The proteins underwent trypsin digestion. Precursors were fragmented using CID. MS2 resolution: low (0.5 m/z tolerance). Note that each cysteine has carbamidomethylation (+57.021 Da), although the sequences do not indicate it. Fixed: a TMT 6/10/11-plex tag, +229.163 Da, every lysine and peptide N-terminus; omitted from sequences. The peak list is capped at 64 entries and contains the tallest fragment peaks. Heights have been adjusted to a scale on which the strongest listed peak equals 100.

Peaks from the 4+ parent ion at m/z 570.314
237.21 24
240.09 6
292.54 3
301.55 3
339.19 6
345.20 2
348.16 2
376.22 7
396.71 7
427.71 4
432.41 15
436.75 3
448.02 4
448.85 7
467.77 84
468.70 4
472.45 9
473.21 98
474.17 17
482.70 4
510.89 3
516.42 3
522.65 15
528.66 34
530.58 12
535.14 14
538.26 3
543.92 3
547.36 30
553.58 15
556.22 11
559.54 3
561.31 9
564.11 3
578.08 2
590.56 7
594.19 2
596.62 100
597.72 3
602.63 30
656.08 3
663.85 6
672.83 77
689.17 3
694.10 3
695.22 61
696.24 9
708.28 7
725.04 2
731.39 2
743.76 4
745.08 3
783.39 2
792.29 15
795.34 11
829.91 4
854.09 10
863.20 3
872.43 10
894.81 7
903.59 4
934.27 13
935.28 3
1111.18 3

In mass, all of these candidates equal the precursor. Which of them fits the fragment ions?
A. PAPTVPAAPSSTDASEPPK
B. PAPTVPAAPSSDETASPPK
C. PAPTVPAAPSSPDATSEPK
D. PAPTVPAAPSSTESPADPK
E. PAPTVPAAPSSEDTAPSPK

Answer: C
The b and y ion matches total 11 for A, 12 for B, 15 for C, 11 for D and 13 for E.

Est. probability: 99%
Fragment matches: y2 473.21; b8^2+ 467.77; y11^2+ 672.83; b5 695.22; y2^2+ 237.21; y2 13C 474.17; b7^2+ 432.41; b6 or y14^2+ 792.29; b8 934.27; b15^2+ 795.34; b5 13C 696.24; y1 376.22; y12^2+ 708.28; y13^2+ 743.76; b8 13C 935.28; y4 689.17; b9^2+ 516.42